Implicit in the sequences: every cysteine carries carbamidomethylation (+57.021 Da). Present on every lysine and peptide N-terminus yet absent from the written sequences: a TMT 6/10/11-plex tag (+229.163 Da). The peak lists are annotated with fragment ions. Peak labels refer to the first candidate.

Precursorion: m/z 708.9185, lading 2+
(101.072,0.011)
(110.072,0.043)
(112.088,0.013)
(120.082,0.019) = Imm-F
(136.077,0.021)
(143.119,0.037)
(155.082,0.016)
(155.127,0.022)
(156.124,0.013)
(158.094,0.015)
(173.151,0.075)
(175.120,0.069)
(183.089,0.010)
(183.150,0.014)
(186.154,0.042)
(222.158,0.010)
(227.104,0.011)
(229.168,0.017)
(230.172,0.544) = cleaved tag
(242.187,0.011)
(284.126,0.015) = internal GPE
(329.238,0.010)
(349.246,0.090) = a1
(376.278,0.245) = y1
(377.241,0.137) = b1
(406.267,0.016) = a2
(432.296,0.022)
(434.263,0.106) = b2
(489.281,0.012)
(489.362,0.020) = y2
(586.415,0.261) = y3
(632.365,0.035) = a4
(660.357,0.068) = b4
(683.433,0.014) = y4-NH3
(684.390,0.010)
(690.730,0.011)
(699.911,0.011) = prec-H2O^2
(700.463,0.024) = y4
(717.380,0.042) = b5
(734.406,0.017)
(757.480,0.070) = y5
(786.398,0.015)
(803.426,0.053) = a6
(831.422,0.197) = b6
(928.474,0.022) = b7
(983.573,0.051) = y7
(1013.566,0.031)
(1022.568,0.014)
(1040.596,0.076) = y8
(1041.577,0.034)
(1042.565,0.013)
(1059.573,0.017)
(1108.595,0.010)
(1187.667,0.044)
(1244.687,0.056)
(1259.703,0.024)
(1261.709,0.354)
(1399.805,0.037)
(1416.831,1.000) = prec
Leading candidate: FGPEGNPIK
Assignment confidence: high, 99%
Modifications: only the fixed ones; Theoretical neutral mass: 1415.8178 Da; Mass error: +3.2 ppm; Bond coverage: 7 of 8; From protein: Large ribosomal subunit assembly factor BipA (typA, Q0K9D1); Residues: 241-249; Observed mass: 1415.822 Da

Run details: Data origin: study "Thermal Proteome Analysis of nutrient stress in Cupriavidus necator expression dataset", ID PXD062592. Sample species: Cupriavidus necator H16. The sample: strain: H16; material: cells. The proteins were cleaved with trypsin. Mass spectrometer: Q Exactive. The peak lists were processed by MaxQuant, which moves fragments of known charge to their 1+ m/z.